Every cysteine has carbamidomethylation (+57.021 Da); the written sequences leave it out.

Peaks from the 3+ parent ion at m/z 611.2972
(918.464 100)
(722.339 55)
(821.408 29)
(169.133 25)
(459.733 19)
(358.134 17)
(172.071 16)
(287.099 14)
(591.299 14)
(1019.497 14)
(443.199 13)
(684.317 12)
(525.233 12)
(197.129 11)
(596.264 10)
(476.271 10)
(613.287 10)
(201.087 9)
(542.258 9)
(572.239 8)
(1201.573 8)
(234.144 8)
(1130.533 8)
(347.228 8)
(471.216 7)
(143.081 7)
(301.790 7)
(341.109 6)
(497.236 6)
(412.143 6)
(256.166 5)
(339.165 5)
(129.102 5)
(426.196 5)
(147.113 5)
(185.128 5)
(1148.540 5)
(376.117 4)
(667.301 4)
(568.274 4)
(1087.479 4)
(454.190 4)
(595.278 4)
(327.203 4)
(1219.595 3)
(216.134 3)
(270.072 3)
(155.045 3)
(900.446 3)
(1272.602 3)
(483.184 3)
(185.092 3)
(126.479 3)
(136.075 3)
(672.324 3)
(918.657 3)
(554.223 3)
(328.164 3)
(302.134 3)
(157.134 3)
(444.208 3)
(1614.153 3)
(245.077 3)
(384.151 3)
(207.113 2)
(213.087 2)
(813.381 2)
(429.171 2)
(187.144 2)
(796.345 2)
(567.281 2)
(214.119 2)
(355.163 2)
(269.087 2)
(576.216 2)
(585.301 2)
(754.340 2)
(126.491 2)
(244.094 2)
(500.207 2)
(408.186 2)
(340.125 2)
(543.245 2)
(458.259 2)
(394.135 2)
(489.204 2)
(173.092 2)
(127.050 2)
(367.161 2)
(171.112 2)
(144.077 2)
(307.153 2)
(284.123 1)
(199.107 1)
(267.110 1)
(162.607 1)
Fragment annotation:
147.113  y1
234.144  y2
347.228  y3
476.271  y4
591.299  y5
722.339  y6
821.408  y7
918.464  y8
459.733  y8++
1019.497  y9
1148.540  y10
1219.595  y11
172.071  b2
287.099  b3
358.134  b4
471.216  b5
542.258  b6
613.287  b7
813.381  b9
129.102  y1-H2O
216.134  y2-H2O
458.259  y4-H2O
900.446  y8-H2O
1130.533  y10-H2O
1201.573  y11-H2O
1272.602  y12-H2O
672.324  y13-H2O++
155.045  b2-NH3
269.087  b3-H2O
270.072  b3-NH3
340.125  b4-H2O
341.109  b4-NH3
454.190  b5-NH3
525.233  b6-NH3
595.278  b7-H2O
596.264  b7-NH3
667.301  b8-NH3
796.345  b9-NH3
144.077  a2
585.301  a7
143.081  int(AA)
157.134  int(AI-CO)
169.133  int(PV-CO)
171.112  int(TP-CO)
173.092  int(AE-CO)
185.128  int(AI)
197.129  int(PV)
199.107  int(TP)
201.087  int(AE)
214.119  int(AAA)
244.094  int(GDA)
245.077  int(DE)
256.166  int(AIA)
284.123  int(AET-H2O)
302.134  int(AET)
327.203  int(AIAA)
376.117  int(MDE)
443.199  int(PVMD)
489.204  int(MDEL)
572.239  int(PVMDE)
Shortlist:
1. NGDAIAAAETPVMDELSK, probability 99%
Chemical formula: C76H126N20O30S | Monoisotopic mass: 1830.8669 Da | Protein: 2,3-bisphosphoglycerate-independent phosphoglycerate mutase (SMACR_03693, A0A8S9A4J1) | Protein positions: 25-42 | Protein's organism: Sordaria macrospora | Measured neutral mass: 1830.870 Da | Order not fixed by the main ion series: N1-G2

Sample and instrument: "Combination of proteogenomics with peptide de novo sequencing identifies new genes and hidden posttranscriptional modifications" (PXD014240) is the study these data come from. The sample originates from Sordaria macrospora. Conditions of this sample: strain: R19027 (wild type); genotype: wild type; genome: PRJNA391581; material: mycelium; time: 7 days; medium: BMM liquid medium; method: trypsin digestion, pH 8. Protease used: trypsin.